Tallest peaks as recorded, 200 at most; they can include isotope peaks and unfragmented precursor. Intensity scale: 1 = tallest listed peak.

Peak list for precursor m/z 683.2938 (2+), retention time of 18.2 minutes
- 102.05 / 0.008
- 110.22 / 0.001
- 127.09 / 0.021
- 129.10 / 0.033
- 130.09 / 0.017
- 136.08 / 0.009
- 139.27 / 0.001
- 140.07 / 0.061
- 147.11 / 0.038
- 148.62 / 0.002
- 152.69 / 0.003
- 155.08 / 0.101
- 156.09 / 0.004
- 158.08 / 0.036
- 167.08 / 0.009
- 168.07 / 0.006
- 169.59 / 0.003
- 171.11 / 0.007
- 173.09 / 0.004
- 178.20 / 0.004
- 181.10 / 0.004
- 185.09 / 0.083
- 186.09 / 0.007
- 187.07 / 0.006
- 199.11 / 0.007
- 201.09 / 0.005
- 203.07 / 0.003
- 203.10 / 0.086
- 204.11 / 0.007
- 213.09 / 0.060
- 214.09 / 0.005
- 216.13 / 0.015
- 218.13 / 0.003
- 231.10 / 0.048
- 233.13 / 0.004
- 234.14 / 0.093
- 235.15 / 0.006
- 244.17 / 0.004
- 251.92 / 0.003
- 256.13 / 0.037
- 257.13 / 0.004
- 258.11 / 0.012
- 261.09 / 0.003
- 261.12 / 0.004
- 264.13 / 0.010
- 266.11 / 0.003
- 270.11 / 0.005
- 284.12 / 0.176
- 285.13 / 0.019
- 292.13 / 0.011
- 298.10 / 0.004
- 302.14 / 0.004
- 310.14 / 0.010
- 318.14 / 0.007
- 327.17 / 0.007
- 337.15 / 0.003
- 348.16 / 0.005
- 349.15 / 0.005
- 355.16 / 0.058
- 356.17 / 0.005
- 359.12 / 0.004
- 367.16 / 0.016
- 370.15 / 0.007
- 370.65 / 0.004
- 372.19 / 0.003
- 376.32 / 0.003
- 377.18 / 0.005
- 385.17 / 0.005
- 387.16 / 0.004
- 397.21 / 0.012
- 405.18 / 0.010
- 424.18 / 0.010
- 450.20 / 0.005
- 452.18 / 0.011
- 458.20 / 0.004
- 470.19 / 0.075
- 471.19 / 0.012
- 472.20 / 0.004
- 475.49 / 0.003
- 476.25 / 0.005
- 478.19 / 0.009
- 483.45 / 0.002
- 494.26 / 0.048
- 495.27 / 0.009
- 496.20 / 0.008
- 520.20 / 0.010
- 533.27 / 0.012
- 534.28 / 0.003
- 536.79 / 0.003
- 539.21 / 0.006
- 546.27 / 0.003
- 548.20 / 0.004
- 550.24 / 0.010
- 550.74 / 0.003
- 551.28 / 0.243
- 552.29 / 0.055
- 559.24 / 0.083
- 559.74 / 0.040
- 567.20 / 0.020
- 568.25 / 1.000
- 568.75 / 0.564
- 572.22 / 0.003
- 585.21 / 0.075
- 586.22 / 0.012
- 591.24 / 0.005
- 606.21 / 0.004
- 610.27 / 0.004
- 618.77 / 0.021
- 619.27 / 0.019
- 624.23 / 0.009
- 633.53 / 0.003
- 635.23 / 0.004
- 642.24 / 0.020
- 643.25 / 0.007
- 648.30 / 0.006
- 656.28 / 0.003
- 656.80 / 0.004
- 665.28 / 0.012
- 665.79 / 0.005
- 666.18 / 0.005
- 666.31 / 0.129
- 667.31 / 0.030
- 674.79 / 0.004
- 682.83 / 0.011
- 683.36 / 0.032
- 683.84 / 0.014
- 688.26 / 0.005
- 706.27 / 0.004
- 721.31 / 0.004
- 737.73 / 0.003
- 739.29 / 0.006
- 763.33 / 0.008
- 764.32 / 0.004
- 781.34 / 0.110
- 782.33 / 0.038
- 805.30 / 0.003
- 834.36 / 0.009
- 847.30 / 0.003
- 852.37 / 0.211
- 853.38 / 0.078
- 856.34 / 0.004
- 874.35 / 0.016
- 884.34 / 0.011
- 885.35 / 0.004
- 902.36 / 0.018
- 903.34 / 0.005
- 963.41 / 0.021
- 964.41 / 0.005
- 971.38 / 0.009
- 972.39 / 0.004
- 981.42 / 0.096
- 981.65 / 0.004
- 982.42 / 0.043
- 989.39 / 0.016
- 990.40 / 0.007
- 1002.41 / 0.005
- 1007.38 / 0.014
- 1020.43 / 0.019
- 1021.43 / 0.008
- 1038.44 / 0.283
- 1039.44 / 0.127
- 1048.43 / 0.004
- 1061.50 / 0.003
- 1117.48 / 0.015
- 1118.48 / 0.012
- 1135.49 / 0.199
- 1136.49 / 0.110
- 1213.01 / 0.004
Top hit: ETPGEADDGPYSK
ID confidence: near certain
Mods: none
Molecular formula: C57H84N14O25
Theoretical neutral mass: 1364.5732 Da
Precursor error: -0.1 ppm
Bond coverage: 12 of 12
Neutral mass: 1364.573 Da
Order not shown by the fragments: none
Annotation:
  147.11 y1
  234.14 y2
  397.21 y3
  494.26 y4
  551.28 y5
  666.31 y6
  781.34 y7
  852.37 y8
  981.42 y9
  1038.44 y10
  1135.49 y11
  568.25 y11(2+)
  618.77 y12(2+)
  231.10 b2
  385.17 b4
  129.10 y1-18
  130.09 y1-17
  216.13 y2-18
  476.25 y4-18
  533.27 y5-18
  648.30 y6-18
  763.33 y7-18
  834.36 y8-18
  963.41 y9-18
  1020.43 y10-18
  1117.48 y11-18
  559.24 y11-18(2+)
  213.09 b2-18
  310.14 b3-18
  367.16 b4-18
  496.20 b5-18
  102.05 a1
  203.10 a2
  127.09 internal PG-28
  155.08 internal PG
  171.11 internal TP-28
  173.09 internal EA-28
  181.10 internal TP-18
  187.07 internal GE
  199.11 internal TP
  201.09 internal EA
  233.13 internal PY-28
  256.13 internal TPG
  258.11 internal GEA
  261.12 internal PY
  266.11 internal PGE-18
  270.11 internal DGP
  284.12 internal PGE
  318.14 internal GPY
  348.16 internal PYS
  355.16 internal PGEA
  359.12 internal ADDG
  405.18 internal GPYS
  470.19 internal PGEAD
  585.21 internal PGEADD
  136.08 Y immonium
  156.09 internal PG+i
  204.11 a2+i
  214.09 b2-18+i
  235.15 y2+i
  257.13 internal TPG+i
  285.13 internal PGE+i
  356.17 internal PGEA+i
  471.19 internal PGEAD+i
  495.27 y4+i
  552.29 y5+i
  559.74 y11-18(2+)+i
  568.75 y11(2+)+i
  586.22 internal PGEADD+i
  619.27 y12(2+)+i
  667.31 y6+i
  782.33 y7+i
  853.38 y8+i
  964.41 y9-18+i
  982.42 y9+i
  1021.43 y10-18+i
  1039.44 y10+i
  1118.48 y11-18+i
  1136.49 y11+i

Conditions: The sample: run type: standard. The fragmentation method was HCD. Sample: chemically synthesised peptides.